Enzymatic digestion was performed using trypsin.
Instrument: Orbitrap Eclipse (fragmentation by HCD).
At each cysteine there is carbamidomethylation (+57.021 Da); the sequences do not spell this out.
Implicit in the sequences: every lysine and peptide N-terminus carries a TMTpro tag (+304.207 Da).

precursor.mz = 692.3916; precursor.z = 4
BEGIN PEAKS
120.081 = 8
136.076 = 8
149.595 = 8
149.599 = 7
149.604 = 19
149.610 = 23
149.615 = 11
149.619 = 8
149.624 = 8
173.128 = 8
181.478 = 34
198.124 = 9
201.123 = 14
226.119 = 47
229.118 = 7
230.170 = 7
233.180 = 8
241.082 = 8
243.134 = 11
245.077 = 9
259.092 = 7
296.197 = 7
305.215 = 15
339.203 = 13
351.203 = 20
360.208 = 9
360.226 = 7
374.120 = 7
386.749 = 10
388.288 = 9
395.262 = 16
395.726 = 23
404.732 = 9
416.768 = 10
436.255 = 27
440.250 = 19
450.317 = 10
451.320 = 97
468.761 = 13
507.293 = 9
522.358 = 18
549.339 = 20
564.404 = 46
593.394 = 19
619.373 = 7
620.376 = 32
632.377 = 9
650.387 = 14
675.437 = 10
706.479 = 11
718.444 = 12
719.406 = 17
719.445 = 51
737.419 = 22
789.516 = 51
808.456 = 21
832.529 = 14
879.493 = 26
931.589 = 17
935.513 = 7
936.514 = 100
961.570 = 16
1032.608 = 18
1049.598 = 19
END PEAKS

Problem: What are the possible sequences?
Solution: MITSAAGIISLLDEEEPQLK - 99%

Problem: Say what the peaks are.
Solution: 173.128 internal IS-CO | 198.124 internal PQ-CO | 201.123 internal IS | 226.119 internal PQ | 229.118 internal LD | 241.082 internal EE-H2O | 245.077 internal DE | 259.092 internal EE | 305.215 cleaved tag | 339.203 internal PQL | 374.120 internal DEE | 386.749 y4-NH3^2 | 395.262 y4^2 | 436.255 b1 | 451.320 y1 | 549.339 b2 | 564.404 y2 | 632.377 b3-H2O | 650.387 b3 | 675.437 y3-NH3 | 719.406 b4-H2O | 737.419 b4 | 789.516 y4 | 808.456 b5 | 879.493 b6 | 936.514 b7 | 1049.598 b8

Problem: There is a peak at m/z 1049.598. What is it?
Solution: The annotation at m/z 1049.598 is b8, which stands for the first 8 residues (MITSAAGI), charge 1+.

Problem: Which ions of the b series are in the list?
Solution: b1, b2, b3, b4, b5, b6, b7 and b8.